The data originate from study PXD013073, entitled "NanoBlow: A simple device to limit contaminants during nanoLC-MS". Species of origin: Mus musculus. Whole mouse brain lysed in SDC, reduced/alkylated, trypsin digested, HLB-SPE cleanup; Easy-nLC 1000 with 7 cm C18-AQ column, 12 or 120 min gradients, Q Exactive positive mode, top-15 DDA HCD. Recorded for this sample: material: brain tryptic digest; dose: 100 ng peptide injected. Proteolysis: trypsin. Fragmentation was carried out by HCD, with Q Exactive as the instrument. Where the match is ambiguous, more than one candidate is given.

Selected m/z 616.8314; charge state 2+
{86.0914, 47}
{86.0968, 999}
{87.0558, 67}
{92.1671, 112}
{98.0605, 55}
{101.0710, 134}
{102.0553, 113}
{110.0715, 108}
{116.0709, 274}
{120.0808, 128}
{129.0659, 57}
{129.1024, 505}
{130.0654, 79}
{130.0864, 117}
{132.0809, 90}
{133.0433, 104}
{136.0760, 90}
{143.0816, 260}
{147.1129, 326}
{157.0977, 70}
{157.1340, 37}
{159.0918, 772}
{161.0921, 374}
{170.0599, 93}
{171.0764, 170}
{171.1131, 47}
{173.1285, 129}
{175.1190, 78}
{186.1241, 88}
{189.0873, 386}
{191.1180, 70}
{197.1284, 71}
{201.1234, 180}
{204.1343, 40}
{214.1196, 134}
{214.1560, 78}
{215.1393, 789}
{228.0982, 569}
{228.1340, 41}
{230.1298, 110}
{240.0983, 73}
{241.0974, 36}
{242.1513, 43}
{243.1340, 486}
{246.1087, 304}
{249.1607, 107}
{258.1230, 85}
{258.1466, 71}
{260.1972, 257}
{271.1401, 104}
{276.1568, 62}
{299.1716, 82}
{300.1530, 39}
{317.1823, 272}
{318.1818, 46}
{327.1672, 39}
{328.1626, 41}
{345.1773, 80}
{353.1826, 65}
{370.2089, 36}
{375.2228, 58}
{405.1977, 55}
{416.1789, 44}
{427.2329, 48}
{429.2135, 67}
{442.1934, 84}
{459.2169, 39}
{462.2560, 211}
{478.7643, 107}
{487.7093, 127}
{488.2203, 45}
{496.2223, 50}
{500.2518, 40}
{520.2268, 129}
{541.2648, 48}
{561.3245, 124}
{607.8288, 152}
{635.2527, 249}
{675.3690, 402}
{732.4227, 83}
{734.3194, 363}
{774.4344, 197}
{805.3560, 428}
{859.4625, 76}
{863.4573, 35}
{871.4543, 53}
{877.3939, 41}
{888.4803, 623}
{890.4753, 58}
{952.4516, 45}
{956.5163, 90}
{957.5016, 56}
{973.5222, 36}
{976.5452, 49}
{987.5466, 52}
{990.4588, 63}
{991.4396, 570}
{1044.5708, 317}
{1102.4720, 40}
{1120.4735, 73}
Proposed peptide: STGVNVNVSDLK
Conf.: confident, 99%
Calculated monoisotopic mass: 1231.6408 Da
Error: +6.0 ppm
Matched intensity: 46%
Bond coverage: 10 of 11
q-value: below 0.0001
From protein: Lysophospholipase D GDPD1 (Gdpd1, Q9CRY7)
Organism: Mus musculus
Observed mass: 1231.648 Da
Fragment matches: imm. L/I at 86.0968; imm. N at 87.0558; y1-H2O at 129.1024; y1-NH3 at 130.0864; y1 at 147.1129; a2 at 161.0921; b2-H2O at 171.0764; b2 at 189.0873; b3-H2O at 228.0982; b3 at 246.1087; internal TGV at 258.1466; y2 at 260.1972; internal GVN at 271.1401; a4 at 317.1823; b4-H2O at 327.1672; internal NVN at 328.1626; b4 at 345.1773; internal GVNV at 370.2089; y3 at 375.2228; internal NVSD at 416.1789; internal VNVN at 427.2329; b5-NH3 at 442.1934; b5 at 459.2169; y4 at 462.2560; b6-NH3 at 541.2648; y5 at 561.3245; parent-H2O 2+ at 607.8288; y6 at 675.3690; y7 at 774.4344; y8-NH3 at 871.4543; y8 at 888.4803; y9 at 987.5466; y10 at 1044.5708
Another precursor seems to contribute: LEWAVDDEEK (2+), giving b2 at 243.1340; y2 at 276.1568; y3 at 405.1977; b3 at 429.2135; b4 at 500.2518; y4 at 520.2268; y5 at 635.2527; y6 at 734.3194; y7 at 805.3560; y8 at 991.4396; y9 at 1120.4735